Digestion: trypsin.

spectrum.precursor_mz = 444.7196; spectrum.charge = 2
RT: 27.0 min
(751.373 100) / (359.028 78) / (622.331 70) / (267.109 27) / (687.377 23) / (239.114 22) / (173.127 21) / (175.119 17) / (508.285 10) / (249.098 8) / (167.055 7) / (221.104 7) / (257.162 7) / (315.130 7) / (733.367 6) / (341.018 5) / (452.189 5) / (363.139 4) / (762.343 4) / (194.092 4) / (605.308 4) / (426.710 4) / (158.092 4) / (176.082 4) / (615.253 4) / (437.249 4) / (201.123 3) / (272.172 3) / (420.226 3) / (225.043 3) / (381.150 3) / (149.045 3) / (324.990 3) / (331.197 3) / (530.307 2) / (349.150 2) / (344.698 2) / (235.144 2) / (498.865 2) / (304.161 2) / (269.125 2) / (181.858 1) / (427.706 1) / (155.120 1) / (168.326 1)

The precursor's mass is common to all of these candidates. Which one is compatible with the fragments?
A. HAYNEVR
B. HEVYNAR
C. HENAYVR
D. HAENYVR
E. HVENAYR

Result: C, HENAYVR.

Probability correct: 0.99
Fragment annotation: 158.092 (y1-NH3), 175.119 (y1), 239.114 (a2), 249.098 (b2-H2O), 257.162 (y2-NH3), 267.109 (b2), 315.130 (int(ENA)), 349.150 (b6-NH3^2+), 363.139 (b3-H2O), 381.150 (b3), 420.226 (y3-NH3), 437.249 (y3), 452.189 (b4), 508.285 (y4), 605.308 (y5-NH3), 615.253 (b5), 622.331 (y5), 733.367 (y6-H2O), 751.373 (y6)